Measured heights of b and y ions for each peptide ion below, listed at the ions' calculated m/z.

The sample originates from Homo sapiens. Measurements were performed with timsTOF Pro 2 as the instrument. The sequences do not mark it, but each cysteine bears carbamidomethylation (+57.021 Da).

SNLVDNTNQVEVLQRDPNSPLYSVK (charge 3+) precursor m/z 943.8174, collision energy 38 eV
pk 315.166 580 [b3]
pk 414.235 557 [b4]
pk 496.277 209 [y4]
pk 529.262 190 [b5]
pk 706.413 316 [y6]
pk 758.910 288 [y13++]
pk 1094.074 604 [y19++]
pk 1151.095 399 [y20++]
pk 1208.609 999 [y21++]
pk 1249.120 340 [b22++]
pk 1258.143 340 [y22++]
pk 1314.685 415 [y23++]

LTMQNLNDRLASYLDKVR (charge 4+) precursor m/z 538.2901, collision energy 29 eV
pk 274.187 857 [y2]
pk 517.309 748 [y4]
pk 630.393 509 [y5]
pk 725.394 580 [y12++]
pk 781.936 632 [y13++]
pk 838.958 767 [y14++]
pk 902.987 999 [y15++]

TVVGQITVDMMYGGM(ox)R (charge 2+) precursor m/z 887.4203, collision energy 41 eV
pk 379.176 783 [y3]
pk 598.356 962 [b6]
pk 699.404 842 [b7]
pk 730.301 999 [y6]
pk 861.342 365 [y7]
pk 976.369 798 [y8]
pk 1075.437 529 [y9]
pk 1175.580 410 [b11]
pk 1176.485 858 [y10]
pk 1289.569 552 [y11]
pk 1474.649 306 [y13]

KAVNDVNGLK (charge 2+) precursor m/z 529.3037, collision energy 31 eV
pk 299.208 323 [b3]
pk 317.218 426 [y3]
pk 413.251 804 [b4]
pk 431.261 658 [y4]
pk 528.278 713 [b5]
pk 530.330 457 [y5]
pk 627.346 603 [b6]
pk 645.357 573 [y6]
pk 741.389 792 [b7]
pk 759.400 889 [y7]
pk 798.410 713 [b8]
pk 858.468 847 [y8]
pk 911.495 475 [b9]
pk 929.505 999 [y9]

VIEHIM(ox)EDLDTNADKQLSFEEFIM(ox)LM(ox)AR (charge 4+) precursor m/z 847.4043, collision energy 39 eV
pk 393.191 279 [y3]
pk 457.235 388 [y7++]
pk 492.229 395 [b8++]
pk 506.276 313 [y4]
pk 521.757 467 [y8++]
pk 548.771 485 [b9++]
pk 592.345 260 [b5]
pk 653.311 310 [y5]
pk 656.808 244 [b11++]
pk 703.328 366 [y11++]
pk 739.381 329 [b6]
pk 766.395 651 [y6]
pk 913.463 241 [y7]
pk 934.938 586 [b16++]
pk 945.460 373 [y15++]
pk 983.450 269 [b8]
pk 991.480 344 [b17++]
pk 1034.996 335 [b18++]
pk 1038.000 560 [y17++]
pk 1042.506 604 [y8]
pk 1088.524 398 [y18++]
pk 1096.534 219 [b9]
pk 1108.531 429 [b19++]
pk 1171.549 197 [y9]
pk 1173.052 257 [b20++]
pk 1211.561 238 [b10]
pk 1237.573 999 [b21++]
pk 1260.093 41 [y21++]
pk 1311.107 341 [b22++]
pk 1312.609 357 [b11]
pk 1405.649 229 [y11]

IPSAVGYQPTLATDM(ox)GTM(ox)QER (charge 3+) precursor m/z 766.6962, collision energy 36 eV
pk 432.220 527 [y3]
pk 550.721 999 [y9++]
pk 579.255 398 [y4]
pk 586.240 636 [y10++]
pk 642.782 492 [y11++]
pk 680.303 542 [y5]
pk 737.325 706 [y6]
pk 816.425 298 [b8]
pk 999.387 418 [y8]
pk 1014.525 308 [b10]
pk 1100.435 298 [y9]
pk 1127.609 273 [b11]
pk 1171.472 517 [y10]
pk 1385.604 447 [y12]